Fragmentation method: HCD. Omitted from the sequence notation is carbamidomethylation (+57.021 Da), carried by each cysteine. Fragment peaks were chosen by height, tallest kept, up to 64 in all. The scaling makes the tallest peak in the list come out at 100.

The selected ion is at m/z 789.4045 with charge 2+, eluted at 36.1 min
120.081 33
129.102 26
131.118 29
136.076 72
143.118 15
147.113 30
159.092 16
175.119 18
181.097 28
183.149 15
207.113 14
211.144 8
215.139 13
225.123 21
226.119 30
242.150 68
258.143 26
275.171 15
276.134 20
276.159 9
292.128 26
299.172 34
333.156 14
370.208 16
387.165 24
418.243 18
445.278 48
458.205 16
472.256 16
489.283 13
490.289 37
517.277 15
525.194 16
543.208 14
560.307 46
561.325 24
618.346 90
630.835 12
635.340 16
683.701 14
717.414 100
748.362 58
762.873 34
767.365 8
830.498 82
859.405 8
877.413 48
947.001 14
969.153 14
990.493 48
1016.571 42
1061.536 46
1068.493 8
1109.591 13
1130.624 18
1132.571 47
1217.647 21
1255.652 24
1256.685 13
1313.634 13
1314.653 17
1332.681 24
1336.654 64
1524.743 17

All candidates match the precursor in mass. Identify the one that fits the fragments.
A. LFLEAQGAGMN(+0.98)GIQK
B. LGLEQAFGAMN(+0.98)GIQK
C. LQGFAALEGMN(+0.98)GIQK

Candidate C, LQGFAALEGMN(+0.98)GIQK.

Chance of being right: 99%
Peak assignments: 120.081 = Imm-F, 129.102 = y_1-H2O, 147.113 = y_1, 225.123 = b_2-NH3, 242.150 = b_2, 258.143 = y_2-NH3, 275.171 = y_2, 276.134 = int GFA, 299.172 = b_3, 333.156 = int QGF, 445.278 = y_4, 489.283 = a_5, 517.277 = b_5, 560.307 = y_5, 748.362 = y_7, 859.405 = y_8-H2O, 877.413 = y_8, 990.493 = y_9, 1061.536 = y_10, 1132.571 = y_11, 1336.654 = y_13